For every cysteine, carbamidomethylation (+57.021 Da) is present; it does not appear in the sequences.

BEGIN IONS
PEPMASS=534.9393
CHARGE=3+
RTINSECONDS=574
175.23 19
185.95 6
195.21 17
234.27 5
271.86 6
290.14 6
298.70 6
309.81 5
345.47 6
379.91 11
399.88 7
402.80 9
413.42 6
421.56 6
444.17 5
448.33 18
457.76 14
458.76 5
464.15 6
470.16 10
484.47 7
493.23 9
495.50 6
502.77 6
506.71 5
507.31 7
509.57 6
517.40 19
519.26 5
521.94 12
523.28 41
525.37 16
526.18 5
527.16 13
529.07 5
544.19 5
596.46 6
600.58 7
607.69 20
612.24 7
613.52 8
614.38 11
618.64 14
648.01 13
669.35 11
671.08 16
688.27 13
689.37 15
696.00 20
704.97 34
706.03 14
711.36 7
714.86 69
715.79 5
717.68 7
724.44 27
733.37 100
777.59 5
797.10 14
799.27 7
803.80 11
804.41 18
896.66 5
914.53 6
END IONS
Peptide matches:
- HGGGAFSGKDATKVDR (confidence 99%)
Modified residues: none
Theoretical neutral mass: 1601.7910 Da
Mass error: +3.1 ppm
Backbone bonds with an ion: 12 of 15
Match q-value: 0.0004
From protein: S-adenosylmethionine synthase (metK, A0A2T5IKM0)
Protein positions: 269-284
Species: Trichococcus patagoniensis
What each peak is: 175.23 [y1], 290.14 [y2], 517.40 [y4], 618.64 [y5], 689.37 [y6], 804.41 [y7], 495.50 [y9++], 648.01 [y12++], 704.97 [y14++], 733.37 [y15++], 195.21 [b2], 527.16 [b6], 614.38 [b7], 493.23 [b11++], 607.69 [b13++], 714.86 [b15++], 696.00 [y14-H2O++], 724.44 [y15-H2O++], 402.80 [y7++ or y11-H2O+++], 457.76 [b10++ or y8-H2O++]

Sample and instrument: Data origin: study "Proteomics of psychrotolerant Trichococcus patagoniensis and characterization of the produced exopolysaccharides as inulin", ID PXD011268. The sample originates from Trichococcus patagoniensis. Sample details: strain: DSM 18806T; material: cells; treatment: growth at 0 °C; extract: French press lysate, in-gel tryptic digest; fraction: gel slice c. Peptides were produced with trypsin as the protease. Fragmentation by CID; spectra measured on LTQ Orbitrap. Fragment masses are of low resolution, good to about 0.5 m/z.